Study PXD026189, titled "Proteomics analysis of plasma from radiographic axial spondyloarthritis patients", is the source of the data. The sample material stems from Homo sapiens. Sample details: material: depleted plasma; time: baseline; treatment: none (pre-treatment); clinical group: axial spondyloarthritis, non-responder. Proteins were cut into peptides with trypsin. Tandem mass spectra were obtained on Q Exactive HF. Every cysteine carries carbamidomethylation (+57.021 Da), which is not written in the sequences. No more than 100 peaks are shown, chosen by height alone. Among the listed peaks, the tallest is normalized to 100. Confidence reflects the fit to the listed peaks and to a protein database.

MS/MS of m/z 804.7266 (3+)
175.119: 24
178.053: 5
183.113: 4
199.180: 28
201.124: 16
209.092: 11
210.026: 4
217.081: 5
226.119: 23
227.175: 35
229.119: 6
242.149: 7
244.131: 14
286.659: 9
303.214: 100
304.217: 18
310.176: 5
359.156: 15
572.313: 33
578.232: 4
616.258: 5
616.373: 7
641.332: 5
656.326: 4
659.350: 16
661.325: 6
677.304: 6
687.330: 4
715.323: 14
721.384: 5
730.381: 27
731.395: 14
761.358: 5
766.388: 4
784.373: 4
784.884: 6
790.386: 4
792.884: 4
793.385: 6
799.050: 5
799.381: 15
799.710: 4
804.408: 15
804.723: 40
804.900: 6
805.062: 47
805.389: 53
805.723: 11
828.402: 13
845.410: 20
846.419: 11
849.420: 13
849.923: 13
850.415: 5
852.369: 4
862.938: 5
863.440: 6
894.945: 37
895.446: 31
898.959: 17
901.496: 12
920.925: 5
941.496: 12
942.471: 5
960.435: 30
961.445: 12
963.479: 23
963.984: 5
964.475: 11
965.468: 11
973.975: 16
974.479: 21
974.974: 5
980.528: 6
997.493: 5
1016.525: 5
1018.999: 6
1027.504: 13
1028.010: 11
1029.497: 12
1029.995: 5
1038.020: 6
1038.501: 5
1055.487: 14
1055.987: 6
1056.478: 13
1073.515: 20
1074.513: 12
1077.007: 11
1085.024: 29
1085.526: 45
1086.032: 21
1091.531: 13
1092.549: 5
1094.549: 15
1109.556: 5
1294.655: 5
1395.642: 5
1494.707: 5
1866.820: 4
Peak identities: nothing assigned
Proposed sequence: unidentified
Measured neutral mass: 2411.158 Da